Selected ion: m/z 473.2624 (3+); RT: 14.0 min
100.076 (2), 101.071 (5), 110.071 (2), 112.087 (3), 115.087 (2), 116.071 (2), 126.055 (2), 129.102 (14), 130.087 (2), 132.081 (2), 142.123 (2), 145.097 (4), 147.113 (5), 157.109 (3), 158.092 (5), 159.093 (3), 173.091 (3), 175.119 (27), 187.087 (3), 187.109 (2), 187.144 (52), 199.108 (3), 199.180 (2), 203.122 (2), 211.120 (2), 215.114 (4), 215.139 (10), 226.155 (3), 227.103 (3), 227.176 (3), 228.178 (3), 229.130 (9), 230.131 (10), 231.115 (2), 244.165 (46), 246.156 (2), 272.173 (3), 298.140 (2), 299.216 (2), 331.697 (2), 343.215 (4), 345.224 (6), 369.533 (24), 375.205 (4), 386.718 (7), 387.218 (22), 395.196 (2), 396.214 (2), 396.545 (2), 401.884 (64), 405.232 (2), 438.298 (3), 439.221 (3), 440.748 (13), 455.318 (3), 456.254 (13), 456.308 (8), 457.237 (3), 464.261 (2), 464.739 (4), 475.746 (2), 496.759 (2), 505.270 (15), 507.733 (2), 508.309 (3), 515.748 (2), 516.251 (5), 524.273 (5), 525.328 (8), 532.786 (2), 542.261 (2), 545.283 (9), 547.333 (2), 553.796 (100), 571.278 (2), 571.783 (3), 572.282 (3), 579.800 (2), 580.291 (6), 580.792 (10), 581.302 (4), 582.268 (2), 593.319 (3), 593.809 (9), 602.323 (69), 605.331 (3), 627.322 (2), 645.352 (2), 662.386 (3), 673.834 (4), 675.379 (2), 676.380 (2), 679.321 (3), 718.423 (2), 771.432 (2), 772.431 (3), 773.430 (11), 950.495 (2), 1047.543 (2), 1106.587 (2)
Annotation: 175.12 [y1], 272.17 [y2], 525.33 [y4], 662.39 [y5], 331.70 [y5^2], 405.23 [y6^2], 440.75 [y7^2], 505.27 [y8^2], 1106.59 [y9], 553.80 [y9^2], 369.53 [y9^3], 602.32 [y10^2], 401.88 [y10^3], 215.14 [b2], 157.11 [y1-H2O], 158.09 [y1-NH3], 645.35 [y5-NH3], 496.76 [y8-NH3^2], 545.28 [y9-NH3^2], 593.32 [y10-H2O^2], 593.81 [y10-NH3^2], 187.14 [a2], 199.11 [internal-PE-CO], 227.10 [internal-PE], 298.14 [internal-PEA], 395.20 [internal-PPEA], 542.26 [internal-PPEAF], 582.27 [internal-PEAFH], 679.32 [internal-PPEAFH], 110.07 [immonium H], 112.09 [immonium R-NH3]
Suggested sequence: TIPPEAFHPRPR 99%
PTMs: none | Calculated monoisotopic mass: 1416.7626 Da | Precursor error: +1.9 ppm | Explained intensity: 59% | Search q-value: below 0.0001 | Protein: Ribosomal RNA small subunit methyltransferase A (rsmA, B2UR67) | Position in protein: 179-190 | Order taken from the database: T1-I2, P9-R10

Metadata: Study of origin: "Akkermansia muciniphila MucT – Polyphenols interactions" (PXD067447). Derived from Akkermansia muciniphila ATCC BAA-835. The sample: strain: MucT (ATCC BAA-835); material: cells; medium: basal medium; treatment: vehicle control; time: 12 h. Cleaved with trypsin. Acquisition: HCD on Orbitrap Exploris 480.